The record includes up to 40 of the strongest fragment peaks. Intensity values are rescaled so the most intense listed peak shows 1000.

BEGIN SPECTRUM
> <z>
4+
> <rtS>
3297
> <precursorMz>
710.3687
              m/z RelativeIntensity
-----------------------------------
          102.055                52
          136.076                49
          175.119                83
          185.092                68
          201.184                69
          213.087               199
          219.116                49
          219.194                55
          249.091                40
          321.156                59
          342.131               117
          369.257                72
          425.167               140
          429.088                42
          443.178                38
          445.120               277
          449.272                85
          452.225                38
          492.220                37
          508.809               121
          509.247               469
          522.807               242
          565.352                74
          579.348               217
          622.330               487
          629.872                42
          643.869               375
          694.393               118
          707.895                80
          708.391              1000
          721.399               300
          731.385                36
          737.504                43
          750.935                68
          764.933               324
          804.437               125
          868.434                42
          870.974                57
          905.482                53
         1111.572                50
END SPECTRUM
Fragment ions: 175.119 y1, 452.225 y3, 509.247 y4, 622.330 y5, 721.399 y6, 868.434 y7, 737.504 b1, 369.257 b1^2+, 449.272 b2^2+, 522.807 b3^2+, 579.348 b4^2+, 643.869 b5^2+, 708.391 b6^2+, 764.933 b7^2+, 870.974 b9^2+, 321.156 y2-NH3, 492.220 y4-NH3, 905.482 y8-CH4SO, 804.437 b8-H2O^2+, 185.092 internal PD-CO, 213.087 internal PD, 249.091 internal TM[+15.9949], 342.131 internal PDE, 443.178 internal PDET, 102.055 Imm-E, 136.076 Imm-Y
Best hit: [+304.2054]-K[+304.2054]C[+57.0215]FIEEIPDETM[+15.9949]VIGNYR (very high, 99%)
Bond coverage: 14 of 17
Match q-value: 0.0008
Protein: Transmembrane emp24 domain-containing protein 9 (Tmed9, Q5I0E7)
Measured neutral mass: 2837.446 Da
Order not shown by the fragments: P8-D9, E10-T11, N16-Y17

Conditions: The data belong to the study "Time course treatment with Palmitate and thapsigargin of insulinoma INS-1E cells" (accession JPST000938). This sample is of Rattus rattus origin. The digest was prepared with trypsin. MS/MS on LTQ Orbitrap Velos, fragmentation by HCD.